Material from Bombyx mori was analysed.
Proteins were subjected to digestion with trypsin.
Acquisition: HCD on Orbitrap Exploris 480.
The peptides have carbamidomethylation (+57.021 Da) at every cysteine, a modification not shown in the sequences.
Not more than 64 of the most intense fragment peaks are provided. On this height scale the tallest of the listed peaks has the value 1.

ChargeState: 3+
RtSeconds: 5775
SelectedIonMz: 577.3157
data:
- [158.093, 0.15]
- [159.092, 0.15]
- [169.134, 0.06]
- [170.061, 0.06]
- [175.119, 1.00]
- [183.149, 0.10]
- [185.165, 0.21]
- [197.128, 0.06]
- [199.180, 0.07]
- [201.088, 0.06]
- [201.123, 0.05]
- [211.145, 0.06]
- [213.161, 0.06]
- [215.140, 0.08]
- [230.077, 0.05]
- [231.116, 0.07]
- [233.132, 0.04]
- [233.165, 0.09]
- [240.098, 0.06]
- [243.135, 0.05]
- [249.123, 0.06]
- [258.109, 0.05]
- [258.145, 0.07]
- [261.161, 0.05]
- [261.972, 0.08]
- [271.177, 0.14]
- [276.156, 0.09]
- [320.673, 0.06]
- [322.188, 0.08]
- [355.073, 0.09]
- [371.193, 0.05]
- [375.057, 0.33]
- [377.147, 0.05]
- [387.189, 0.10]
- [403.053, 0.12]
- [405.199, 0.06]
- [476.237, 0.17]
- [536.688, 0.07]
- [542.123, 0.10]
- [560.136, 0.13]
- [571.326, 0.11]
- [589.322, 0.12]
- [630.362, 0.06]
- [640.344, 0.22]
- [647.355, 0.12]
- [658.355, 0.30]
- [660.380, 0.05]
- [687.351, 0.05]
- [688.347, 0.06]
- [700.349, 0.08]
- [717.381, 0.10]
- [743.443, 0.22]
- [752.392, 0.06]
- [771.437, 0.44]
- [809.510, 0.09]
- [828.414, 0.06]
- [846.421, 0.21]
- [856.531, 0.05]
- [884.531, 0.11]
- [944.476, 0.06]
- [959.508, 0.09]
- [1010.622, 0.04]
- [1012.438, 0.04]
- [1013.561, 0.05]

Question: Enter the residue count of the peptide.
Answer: The peptide has 15 residues.

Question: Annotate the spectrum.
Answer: 258.15 = y2-H2O; 276.16 = y2; 320.67 = b6-H2O^2; 371.19 = int(LEQ); 387.19 = y3-H2O; 405.20 = y3; 476.24 = y4; 571.33 = b5; 589.32 = y5; 630.36 = a6; 640.34 = b6-H2O; 658.36 = b6; 700.35 = y6-NH3; 717.38 = y6; 743.44 = a7; 771.44 = b7; 828.41 = y7-H2O; 846.42 = y7; 856.53 = a8; 884.53 = b8; 959.51 = y8; 1013.56 = b9

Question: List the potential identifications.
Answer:
1. RELTASLLEQLAEEK (confidence 99%)

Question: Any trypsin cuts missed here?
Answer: 1, on the C-terminal side of R1.

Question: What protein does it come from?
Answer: Eukaryotic initiation factor 5C (778502, A0FDQ2), residues 256 to 270.